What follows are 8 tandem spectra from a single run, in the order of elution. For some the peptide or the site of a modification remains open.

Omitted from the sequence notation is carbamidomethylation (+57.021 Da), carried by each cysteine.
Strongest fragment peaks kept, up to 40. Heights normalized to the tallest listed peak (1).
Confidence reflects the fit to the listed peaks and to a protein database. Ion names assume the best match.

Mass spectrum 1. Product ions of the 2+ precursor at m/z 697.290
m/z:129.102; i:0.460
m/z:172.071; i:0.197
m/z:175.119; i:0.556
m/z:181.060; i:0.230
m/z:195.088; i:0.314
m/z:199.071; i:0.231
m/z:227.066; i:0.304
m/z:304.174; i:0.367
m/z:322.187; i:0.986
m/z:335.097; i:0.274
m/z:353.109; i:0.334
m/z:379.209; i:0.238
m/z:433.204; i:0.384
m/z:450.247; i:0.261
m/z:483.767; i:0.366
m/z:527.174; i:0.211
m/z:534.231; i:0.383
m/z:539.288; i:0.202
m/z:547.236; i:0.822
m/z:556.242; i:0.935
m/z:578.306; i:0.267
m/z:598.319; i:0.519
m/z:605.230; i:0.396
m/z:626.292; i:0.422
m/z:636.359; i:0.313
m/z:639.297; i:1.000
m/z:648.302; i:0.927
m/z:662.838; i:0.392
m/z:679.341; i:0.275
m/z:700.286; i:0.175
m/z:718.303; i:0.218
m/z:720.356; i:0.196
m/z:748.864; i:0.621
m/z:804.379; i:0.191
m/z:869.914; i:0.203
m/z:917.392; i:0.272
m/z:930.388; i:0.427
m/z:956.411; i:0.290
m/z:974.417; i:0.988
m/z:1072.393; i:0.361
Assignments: y1 at 175.119, internal-HG at 195.088, b3-18 at 304.174, b3 at 322.187, b4 at 379.209, y3 at 433.204, b5 at 450.247, y10-98(2+) at 556.242, b6 at 578.306, y10(2+) at 605.230, precursor-98(2+) at 648.302, y6-98 at 718.303, y8-98 at 917.392, y9-98 at 974.417, y9 at 1072.393
Putative peptide: ALHGAQTS(+79.97)DEER (0.65) / ALHGAQT(+79.97)SDEER (0.35)
Localization is not certain.

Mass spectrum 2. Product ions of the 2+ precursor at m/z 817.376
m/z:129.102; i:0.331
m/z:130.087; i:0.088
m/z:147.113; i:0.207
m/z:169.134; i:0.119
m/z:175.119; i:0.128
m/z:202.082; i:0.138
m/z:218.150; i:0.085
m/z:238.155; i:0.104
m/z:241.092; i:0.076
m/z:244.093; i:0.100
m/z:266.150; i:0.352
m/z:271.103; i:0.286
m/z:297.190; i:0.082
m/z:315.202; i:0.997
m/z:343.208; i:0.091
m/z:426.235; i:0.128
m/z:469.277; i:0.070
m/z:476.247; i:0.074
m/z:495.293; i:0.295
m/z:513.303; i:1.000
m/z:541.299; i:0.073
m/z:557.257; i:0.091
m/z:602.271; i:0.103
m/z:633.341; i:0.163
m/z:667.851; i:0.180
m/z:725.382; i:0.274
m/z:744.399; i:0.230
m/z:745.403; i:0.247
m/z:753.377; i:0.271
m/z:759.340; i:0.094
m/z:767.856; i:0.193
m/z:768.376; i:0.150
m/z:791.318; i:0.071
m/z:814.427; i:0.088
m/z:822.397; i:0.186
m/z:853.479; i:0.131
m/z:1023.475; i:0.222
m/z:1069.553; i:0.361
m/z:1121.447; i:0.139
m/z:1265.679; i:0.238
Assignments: y1-18 at 129.102, y1-17 at 130.087, y1 at 147.113, b2 at 202.082, y2 at 218.150, b3-98 at 271.103, y3-18 at 297.190, y3 at 315.202, y5-18 at 495.293, y5 at 513.303, internal-PVSEK at 541.299, y12(2+) at 633.341, y13-98(2+) at 667.851, y7 at 725.382, y8 at 853.479, b10-98 at 1023.475, y10 at 1069.553, b10 at 1121.447, y12 at 1265.679
Putative peptide: SNS(+79.97)PVSEKPDPTPAK (0.99)

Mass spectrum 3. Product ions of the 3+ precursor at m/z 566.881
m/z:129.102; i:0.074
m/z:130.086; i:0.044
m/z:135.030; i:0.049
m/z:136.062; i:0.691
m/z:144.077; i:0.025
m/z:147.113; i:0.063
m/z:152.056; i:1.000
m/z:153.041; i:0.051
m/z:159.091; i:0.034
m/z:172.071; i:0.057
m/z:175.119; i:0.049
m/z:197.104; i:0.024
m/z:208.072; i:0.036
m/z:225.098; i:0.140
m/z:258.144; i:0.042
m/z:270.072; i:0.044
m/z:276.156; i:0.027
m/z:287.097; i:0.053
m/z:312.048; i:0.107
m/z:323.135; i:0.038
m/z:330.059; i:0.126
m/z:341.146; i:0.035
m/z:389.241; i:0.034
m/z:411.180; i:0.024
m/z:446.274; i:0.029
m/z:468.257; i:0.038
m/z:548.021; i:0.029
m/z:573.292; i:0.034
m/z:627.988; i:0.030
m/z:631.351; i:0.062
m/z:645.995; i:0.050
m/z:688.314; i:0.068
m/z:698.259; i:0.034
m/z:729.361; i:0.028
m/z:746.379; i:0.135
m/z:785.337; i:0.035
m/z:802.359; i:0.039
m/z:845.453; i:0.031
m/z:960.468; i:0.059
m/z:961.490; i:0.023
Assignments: y1-18 at 129.102, y1-17 at 130.086, y1 at 147.113, imm. W at 159.091, a2 at 197.104, b2 at 225.098, y2-18 at 258.144, y2 at 276.156, y3 at 389.241, b3 at 411.180, y5-98 at 573.292, y6-98 at 688.314, b6 at 698.259, y7-98 at 802.359
Putative peptide: SHWDDGTNDS(+79.97)DLEK (0.98)

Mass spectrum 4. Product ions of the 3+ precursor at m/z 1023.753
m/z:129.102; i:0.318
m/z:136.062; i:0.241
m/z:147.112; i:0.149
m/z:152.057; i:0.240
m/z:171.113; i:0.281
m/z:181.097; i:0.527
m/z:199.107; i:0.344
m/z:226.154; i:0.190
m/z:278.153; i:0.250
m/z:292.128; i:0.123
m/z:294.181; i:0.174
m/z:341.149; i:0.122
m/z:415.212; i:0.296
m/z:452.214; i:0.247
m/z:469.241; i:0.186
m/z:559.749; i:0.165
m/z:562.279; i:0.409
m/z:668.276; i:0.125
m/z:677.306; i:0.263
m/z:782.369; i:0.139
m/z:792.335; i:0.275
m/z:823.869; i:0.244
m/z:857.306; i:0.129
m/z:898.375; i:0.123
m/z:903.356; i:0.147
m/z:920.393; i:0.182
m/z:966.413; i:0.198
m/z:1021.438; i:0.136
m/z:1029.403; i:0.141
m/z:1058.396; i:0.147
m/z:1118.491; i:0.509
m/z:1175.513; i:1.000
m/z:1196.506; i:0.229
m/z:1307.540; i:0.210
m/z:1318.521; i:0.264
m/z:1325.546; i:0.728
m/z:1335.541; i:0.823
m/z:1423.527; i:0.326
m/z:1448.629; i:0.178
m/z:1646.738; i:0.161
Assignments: y1-18 at 129.102, y1 at 147.112, internal-PT-28 at 171.113, internal-PT-18 at 181.097, internal-PT at 199.107, b2 at 226.154, y2 at 278.153, y3 at 415.212, b4-17 at 452.214, b4 at 469.241, y9(2+) at 559.749, y4 at 562.279, y11(2+) at 668.276, y5 at 677.306, b7 at 782.369, y6 at 792.335, y14(2+) at 823.869, y7 at 920.393, b9-98 at 966.413, y8 at 1021.438, y9 at 1118.491, y10 at 1175.513, b11-98 at 1196.506, y11-17 at 1318.521, b12-98 at 1325.546, y11 at 1335.541, b12 at 1423.527, y12 at 1448.629, y14 at 1646.738
Putative peptide: KPENPSES(+79.97)DTEEPTICGPTQDDFHMK (0.80) / KPENPSESDT(+79.97)EEPTICGPTQDDFHMK (0.10) / KPENPS(+79.97)ESDTEEPTICGPTQDDFHMK (0.10)
Localization is not certain.

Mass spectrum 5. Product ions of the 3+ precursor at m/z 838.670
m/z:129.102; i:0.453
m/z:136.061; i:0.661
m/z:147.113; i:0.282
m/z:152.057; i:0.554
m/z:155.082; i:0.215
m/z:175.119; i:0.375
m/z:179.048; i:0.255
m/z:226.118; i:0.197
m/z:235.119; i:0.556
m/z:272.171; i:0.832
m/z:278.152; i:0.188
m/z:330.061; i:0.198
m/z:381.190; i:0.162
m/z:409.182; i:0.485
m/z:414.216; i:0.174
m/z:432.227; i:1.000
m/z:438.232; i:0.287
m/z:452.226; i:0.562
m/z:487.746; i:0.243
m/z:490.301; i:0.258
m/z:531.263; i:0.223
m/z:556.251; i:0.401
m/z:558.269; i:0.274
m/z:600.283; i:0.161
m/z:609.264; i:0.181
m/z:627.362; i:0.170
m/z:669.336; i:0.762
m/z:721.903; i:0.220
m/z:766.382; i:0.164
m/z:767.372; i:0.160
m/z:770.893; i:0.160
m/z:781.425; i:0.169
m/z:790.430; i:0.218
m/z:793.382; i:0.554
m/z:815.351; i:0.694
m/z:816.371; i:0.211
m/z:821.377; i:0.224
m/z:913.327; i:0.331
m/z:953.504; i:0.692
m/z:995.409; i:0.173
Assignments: y1-18 at 129.102, y1 at 147.113, y2 at 278.152, a4 at 381.190, b4 at 409.182, y4-18 at 414.216, y4 at 432.227, b8(2+) at 452.226, b9(2+) at 487.746, b10(2+) at 531.263, b5 at 556.251, y6-98 at 558.269, b6 at 669.336, b7 at 766.382, y8-98 at 815.351, y8 at 913.327
Putative peptide: DGVHFLPHASSSAQS(+79.97)PCGS(+79.97)PGMK (0.95)

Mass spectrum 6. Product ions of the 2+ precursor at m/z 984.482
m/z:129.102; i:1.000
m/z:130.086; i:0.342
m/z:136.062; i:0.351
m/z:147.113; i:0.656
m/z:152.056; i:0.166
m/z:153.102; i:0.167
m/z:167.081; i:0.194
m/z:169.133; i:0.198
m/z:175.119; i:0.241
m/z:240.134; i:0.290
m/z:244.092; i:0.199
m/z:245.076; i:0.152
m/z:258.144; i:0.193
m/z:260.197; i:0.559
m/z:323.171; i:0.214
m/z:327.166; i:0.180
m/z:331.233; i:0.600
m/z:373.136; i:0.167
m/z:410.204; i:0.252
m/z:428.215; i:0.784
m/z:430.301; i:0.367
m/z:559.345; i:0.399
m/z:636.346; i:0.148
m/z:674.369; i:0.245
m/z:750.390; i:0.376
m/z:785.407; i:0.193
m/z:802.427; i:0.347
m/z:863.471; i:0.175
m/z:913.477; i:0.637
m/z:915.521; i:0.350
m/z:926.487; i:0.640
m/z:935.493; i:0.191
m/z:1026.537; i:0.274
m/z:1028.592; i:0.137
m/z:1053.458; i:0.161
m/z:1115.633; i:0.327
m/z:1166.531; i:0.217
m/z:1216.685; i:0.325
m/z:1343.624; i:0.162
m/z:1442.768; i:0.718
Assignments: y1-18 at 129.102, y1-17 at 130.086, y1 at 147.113, b2-18 at 240.134, internal-QD at 244.092, internal-DE at 245.076, b2 at 258.144, y2 at 260.197, y3 at 331.233, internal-QDE at 373.136, b4-98 at 428.215, y4 at 430.301, y5 at 559.345, y6 at 674.369, y7-17 at 785.407, y7 at 802.427, y8 at 915.521, precursor-98(2+) at 935.493, y9 at 1028.592, b9 at 1053.458, y10 at 1115.633, b10 at 1166.531, y11 at 1216.685, y13 at 1442.768
Putative peptide: KETS(+79.97)PETSLIQDEVALK (0.90) / KET(+79.97)SPETSLIQDEVALK (0.10)
Localization is not certain.

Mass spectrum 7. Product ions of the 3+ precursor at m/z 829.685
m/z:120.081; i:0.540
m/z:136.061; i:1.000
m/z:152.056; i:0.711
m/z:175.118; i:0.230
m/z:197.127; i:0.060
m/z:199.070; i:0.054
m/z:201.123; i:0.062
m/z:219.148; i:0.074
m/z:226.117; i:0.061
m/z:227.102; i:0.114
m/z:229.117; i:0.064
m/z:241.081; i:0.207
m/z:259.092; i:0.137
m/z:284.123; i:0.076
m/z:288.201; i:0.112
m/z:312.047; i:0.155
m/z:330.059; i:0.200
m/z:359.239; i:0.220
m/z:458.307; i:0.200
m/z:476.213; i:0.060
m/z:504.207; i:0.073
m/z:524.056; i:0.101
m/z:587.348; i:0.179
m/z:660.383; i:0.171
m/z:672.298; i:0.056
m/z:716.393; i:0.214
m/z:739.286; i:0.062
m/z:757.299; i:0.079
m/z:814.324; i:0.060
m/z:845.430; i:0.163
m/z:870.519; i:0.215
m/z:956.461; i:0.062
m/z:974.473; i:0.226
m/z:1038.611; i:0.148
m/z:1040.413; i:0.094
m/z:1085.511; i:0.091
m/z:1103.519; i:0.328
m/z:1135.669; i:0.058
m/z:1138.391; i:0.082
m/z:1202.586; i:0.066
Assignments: imm. F at 120.081, y1 at 175.118, internal-VE-28 at 201.123, internal-PE at 227.102, internal-VE at 229.117, internal-EE-18 at 241.081, internal-EE at 259.092, internal-EGP at 284.123, y2 at 288.201, y3 at 359.239, y4 at 458.307, y5 at 587.348, y6 at 716.393, b8-98 at 757.299, b9-98 at 814.324, y7 at 845.430, y8-18 at 956.461, y8 at 974.473, b11-98 at 1040.413, y9-18 at 1085.511, y9 at 1103.519, b11 at 1138.391, y10 at 1202.586
Putative peptide: ELGDS(+79.97)SGEGPEFVEEEEEVALR (0.55) / ELGDSS(+79.97)GEGPEFVEEEEEVALR (0.45)
Localization is not certain.

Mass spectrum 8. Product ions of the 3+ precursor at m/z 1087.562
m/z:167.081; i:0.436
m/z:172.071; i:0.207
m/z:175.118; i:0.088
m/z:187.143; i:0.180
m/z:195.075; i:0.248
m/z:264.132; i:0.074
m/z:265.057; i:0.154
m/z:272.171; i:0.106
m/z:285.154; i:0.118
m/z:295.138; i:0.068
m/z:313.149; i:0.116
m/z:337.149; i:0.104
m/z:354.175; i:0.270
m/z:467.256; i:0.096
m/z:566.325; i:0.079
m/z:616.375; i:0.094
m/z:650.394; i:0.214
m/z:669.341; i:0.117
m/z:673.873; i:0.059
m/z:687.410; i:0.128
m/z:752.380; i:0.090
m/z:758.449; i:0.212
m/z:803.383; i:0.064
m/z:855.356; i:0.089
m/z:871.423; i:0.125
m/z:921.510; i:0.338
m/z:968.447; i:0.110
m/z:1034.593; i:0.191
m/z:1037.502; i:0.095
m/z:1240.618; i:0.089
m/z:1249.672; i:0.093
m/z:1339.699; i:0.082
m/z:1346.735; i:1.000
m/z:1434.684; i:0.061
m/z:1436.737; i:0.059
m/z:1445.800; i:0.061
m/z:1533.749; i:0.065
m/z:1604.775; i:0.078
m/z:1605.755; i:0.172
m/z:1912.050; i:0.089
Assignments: y1 at 175.118, a2 at 187.143, internal-PS(+79.97) at 265.057, internal-GQV at 285.154, internal-PSQ-18 at 295.138, internal-PSQ at 313.149, internal-PLAGQ at 467.256, internal-PLAGQV at 566.325, y5 at 616.375, y12(2+) at 673.873, y6 at 687.410, y7 at 758.449, y8 at 921.510, y9 at 1034.593, y11 at 1249.672, y12 at 1346.735, y13 at 1445.800, y18 at 1912.050
Putative peptide: TLPS(+79.97)PPPEEAHLPLAGQVPSQLYAASLLQR (0.85) / T(+79.97)LPSPPPEEAHLPLAGQVPSQLYAASLLQR (0.05)
Localization is not certain.

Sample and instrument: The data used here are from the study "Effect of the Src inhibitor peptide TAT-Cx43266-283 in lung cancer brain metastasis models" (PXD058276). Source species: Mus musculus. The study tests whether the Src inhibitor peptide TAT-Cx43266-283 acts against lung cancer brain metastasis, using cancer stem cells from the murine LLC lung cancer line in vitro and as intracranial implants in immunocompetent mice. Phosphoproteomics of cells or brain tumour tissue was used to find signalling pathways changed by the peptide. The sample: extract: phosphopeptides (titanium dioxide enrichment). Protease for the digest: trypsin. Spectra from Q Exactive.